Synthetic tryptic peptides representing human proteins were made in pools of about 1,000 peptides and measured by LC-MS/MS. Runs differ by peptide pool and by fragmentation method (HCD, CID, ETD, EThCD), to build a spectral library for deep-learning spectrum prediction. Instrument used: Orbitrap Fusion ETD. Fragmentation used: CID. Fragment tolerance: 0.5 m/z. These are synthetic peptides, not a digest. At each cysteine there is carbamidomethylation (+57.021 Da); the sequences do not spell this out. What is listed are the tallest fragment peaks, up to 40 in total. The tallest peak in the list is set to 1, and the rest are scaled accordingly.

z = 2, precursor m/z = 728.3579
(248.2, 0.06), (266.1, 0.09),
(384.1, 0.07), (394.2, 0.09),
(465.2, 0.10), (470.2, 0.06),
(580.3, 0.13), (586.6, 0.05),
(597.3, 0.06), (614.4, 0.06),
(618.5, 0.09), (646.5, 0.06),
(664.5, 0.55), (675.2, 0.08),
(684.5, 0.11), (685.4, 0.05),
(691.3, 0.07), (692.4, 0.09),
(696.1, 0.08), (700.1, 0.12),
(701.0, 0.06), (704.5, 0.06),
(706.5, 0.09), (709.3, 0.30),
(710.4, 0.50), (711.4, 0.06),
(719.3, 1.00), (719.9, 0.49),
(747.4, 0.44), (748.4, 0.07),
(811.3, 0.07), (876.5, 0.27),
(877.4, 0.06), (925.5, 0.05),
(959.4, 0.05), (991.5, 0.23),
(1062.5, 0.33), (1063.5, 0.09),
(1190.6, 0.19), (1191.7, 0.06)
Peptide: AGHQADEPSFQIR
P(correct): 99%
Modified residues: none | Calculated monoisotopic mass: 1454.6902 Da | Precursor error: +7.6 ppm | Share of listed intensity explained: 63% | Bond coverage: 6 of 12 | Measured neutral mass: 1454.701 Da
Fragment ions: precursor-H2O++ 719.3; y11++ 664.5; y6 747.4; y9 1062.5; b7 709.3; y7 876.5; y8 991.5; y10 1190.6; b6 580.3; b5 465.2; y9 isotope 1063.5; b3 266.1; b4 394.2; y6 isotope 748.4; b7-H2O 691.3; b3-H2O 248.2; y10 isotope 1191.7; y7 isotope 877.4